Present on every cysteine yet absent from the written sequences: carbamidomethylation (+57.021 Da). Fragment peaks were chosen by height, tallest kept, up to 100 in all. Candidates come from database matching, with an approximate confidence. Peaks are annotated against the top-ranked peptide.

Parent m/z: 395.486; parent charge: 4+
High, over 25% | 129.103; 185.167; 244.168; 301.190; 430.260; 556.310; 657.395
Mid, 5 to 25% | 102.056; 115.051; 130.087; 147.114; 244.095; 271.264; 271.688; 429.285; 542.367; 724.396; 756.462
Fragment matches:
147.114,y1 +K
244.168,y2 +P
301.190,y3 +G
429.285,y4 +K
542.367,y5 +I
271.688,y5++
657.395,y6 +D
756.462,y7 +V
130.087,y1-NH3
129.103,a2
115.051,internal GG
244.095,internal GGE
102.056,imm E
Rank 1: VGGEIKAPAVDIKGPK (confidence 90%)
Elemental formula: C71H123N19O21
Calculated mass: 1577.9141 Da
Explained intensity: 76%
Backbone bonds with an ion: 7 of 15
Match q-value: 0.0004
Species: Mus musculus
Precursor neutral mass: 1577.915 Da
Order not shown by the fragments: V1-A9

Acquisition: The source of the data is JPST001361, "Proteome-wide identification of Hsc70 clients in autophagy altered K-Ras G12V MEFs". Organism(s): Mus musculus. The study identifies proteins bound to the chaperone Hsc70 in mouse embryonic fibroblasts carrying oncogenic K-Ras G12V, in cells with altered autophagy. Hsc70 complexes were co-immunoprecipitated and analysed by quantitative nano-LC-MS/MS. Four sample groups were each run in triplicate. Protein digestion was performed with trypsin. The spectra were recorded on Q Exactive.